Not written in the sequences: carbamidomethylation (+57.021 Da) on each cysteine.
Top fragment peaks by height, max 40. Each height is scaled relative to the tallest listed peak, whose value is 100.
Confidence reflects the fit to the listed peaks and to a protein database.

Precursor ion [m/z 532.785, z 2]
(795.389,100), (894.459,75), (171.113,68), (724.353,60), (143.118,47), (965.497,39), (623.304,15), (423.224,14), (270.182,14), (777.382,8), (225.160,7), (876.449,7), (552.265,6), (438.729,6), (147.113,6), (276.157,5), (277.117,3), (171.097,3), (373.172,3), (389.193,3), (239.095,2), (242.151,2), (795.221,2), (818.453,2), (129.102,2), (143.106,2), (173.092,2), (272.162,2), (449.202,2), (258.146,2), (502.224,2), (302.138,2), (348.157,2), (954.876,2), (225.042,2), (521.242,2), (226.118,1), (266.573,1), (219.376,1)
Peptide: VAVATAEFEK [confident]
PTMs: none; Molecular formula: C48H77N11O16; Matched intensity: 94%; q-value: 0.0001
Fragment ions:
(795.389,100) = y7, (894.459,75) = y8, (171.113,68) = b2, (724.353,60) = y6, (143.118,47) = a2, (965.497,39) = y9, (623.304,15) = y5, (423.224,14) = y3, (270.182,14) = b3, (777.382,8) = y7-H2O, (225.160,7) = unknown, (876.449,7) = y8-H2O, (552.265,6) = y4, (438.729,6) = y8-H2O++, (147.113,6) = y1, (276.157,5) = y2, (277.117,3) = internal EF, (171.097,3) = unknown, (373.172,3) = internal ATAE, (389.193,3) = y7-H2O++, (239.095,2) = unknown, (242.151,2) = internal AVA, (795.221,2) = unknown, (818.453,2) = unknown, (129.102,2) = y1-H2O, (143.106,2) = unknown, (173.092,2) = internal AT, (272.162,2) = internal VAT, (449.202,2) = internal TAEF, (258.146,2) = y2-H2O, (502.224,2) = unknown, (302.138,2) = internal TAE, (348.157,2) = internal AEF, (954.876,2) = unknown, (225.042,2) = unknown, (521.242,2) = unknown, (226.118,1) = unknown, (266.573,1) = unknown, (219.376,1) = unknown

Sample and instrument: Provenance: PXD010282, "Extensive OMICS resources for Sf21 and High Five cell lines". The study's record names Spodoptera frugiperda and Trichoplusia ni. Experimental condition: strain: High Five; material: cells; extract: tryptic peptides, high pH reversed-phase prefractionated; method: MaxQuant Andromeda peak list, HCD FTMS. Proteolysis was carried out with trypsin. Processing: isotope clusters collapsed and converted to charge 1; other peaks left as measured.